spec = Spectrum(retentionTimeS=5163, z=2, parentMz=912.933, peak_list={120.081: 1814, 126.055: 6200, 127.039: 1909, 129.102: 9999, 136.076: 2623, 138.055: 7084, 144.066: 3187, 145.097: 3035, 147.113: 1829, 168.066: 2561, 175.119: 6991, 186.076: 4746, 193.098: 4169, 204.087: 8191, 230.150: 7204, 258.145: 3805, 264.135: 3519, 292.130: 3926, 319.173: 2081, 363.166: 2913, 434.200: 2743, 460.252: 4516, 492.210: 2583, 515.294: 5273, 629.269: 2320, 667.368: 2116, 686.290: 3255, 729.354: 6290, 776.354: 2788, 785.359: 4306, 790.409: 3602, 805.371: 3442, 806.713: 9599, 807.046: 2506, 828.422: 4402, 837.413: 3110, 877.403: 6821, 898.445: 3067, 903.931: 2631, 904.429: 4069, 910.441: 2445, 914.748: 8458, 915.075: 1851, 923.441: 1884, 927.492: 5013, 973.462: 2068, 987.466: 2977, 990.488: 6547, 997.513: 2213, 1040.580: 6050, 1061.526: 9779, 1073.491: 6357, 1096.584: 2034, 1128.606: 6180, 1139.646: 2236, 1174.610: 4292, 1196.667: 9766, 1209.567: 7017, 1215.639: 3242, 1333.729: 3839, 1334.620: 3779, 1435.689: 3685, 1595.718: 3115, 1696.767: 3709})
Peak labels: 175.119 y1 +R | 434.200 y4 +SGD | 776.354 y7 +NVE | 877.403 y8 +T | 990.488 y9 +L | 1061.526 y10 +A | 1174.610 y11 +L | 1435.689 y13 +TC[Carbamidomethyl] | 1595.718 y14 +C[Carbamidomethyl] | 1696.767 y15 +T | 230.150 b2 +KT | 973.462 y9-NH3 | 903.931 p-H2O^2 | 904.429 p-NH3^2
Peptide call: KTC[Carbamidomethyl]TC[Carbamidomethyl]LALTNVESGDR
Reliability: 99%
PTMs: carbamidomethylation on C3 and carbamidomethylation on C5
Elemental formula: C72H125N23O28S2
Monoisotopic mass: 1823.8506 Da
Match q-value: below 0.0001
Source protein: 60S ribosomal protein L7a (RpL7A, Q5UAT3)
Position in protein: 199-214
Precursor neutral mass: 1823.851 Da

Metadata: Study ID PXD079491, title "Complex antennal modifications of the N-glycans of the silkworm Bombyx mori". Organism of origin: Bombyx mori. The study characterises the N-glycome and N-glycoproteome of the silkworm Bombyx mori larvae and pupae, including virus-susceptible and virus-resistant strains, and finds glucuronylated and phosphorylcholine-modified glycans. The deposited run is a HILIC-enriched tryptic glycopeptide sample used to identify which proteins carry these glycans. The sample: extract: HILIC glycopeptide enrichment, trypsin in-solution digest. Digestion protease: trypsin. Instrument: Q Exactive HF; fragmentation: HCD.